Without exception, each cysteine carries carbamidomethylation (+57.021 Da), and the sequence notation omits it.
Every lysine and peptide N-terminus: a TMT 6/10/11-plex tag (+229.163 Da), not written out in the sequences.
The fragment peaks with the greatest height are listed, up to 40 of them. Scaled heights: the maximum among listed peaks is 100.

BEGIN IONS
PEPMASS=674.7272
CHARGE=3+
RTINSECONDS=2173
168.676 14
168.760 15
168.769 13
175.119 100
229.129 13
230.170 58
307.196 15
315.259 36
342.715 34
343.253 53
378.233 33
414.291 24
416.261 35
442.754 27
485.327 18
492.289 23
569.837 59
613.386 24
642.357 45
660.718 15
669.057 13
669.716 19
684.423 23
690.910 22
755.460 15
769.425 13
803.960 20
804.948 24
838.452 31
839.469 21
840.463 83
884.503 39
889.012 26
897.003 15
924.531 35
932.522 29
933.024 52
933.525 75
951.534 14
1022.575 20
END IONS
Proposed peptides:
1. IAAQAAEVALGRPEAVAR (confidence 99%)
Elemental formula: C85[13C]4H153N26[15N]O26; Monoisotopic mass: 2021.1585 Da; Precursor mass error: +0.6 ppm; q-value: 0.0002; Order not shown by the fragments: V8-R12, P13-E14
Annotation: y1 +R = 175.119, y4 +AVA = 416.261, y6 +PE = 642.357, y11^2 = 569.837, y15^2 = 769.425, y16^2 +A = 804.948, y17^2 +A = 840.463, b1 +I = 343.253, b2 +A = 414.291, b3 +A = 485.327, b4 +Q = 613.386, b5 +A = 684.423, b6 +A = 755.460, b7 +E = 884.503, b12^2 = 690.910, b14^2 +PE = 803.960, b15^2 +A = 839.469, b16^2 +V = 889.012, b17^2 +A = 924.531, y2-NH3 = 229.129, y8-NH3 = 838.452, y9-NH3 = 951.534, y10-NH3 = 1022.575, a1 = 315.259, parent-NH3^3 = 669.057, intact tag = 230.170

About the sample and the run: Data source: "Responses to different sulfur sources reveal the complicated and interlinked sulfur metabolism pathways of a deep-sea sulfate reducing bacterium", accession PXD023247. The sample is from Oceanidesulfovibrio marinus. The peptides result from digestion with trypsin. Instrument: Q Exactive Plus; fragmentation: HCD.